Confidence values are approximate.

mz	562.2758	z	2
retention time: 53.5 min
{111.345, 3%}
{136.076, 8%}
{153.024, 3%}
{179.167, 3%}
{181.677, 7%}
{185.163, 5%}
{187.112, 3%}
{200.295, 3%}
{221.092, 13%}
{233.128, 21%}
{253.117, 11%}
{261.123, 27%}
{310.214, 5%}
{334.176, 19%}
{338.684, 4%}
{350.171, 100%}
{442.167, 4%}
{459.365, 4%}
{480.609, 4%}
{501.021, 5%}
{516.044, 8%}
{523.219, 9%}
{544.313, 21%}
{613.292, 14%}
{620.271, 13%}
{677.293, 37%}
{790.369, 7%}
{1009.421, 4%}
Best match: YGLIGPN[Deamidated]GM[Oxidation]GK (prob. 90%)
Modified residues: deamidation on N7 and oxidation on M9
Matched intensity: 31%
Bond coverage: 5 of 10
Residues the ladder does not order: Y1-G2, N7-K11
Fragment ions:
523.219: y5
620.271: y6
677.293: y7
221.092: b2
334.176: b3
613.292: y7-CH4SO
136.076: immonium Y

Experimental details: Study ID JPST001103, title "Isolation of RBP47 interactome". Taxon: Arabidopsis thaliana. Sample details: material: leaf; extract: anti-GFP immunoprecipitate, on-bead tryptic digest. The proteins were cleaved with trypsin. The instrument used was LTQ Orbitrap.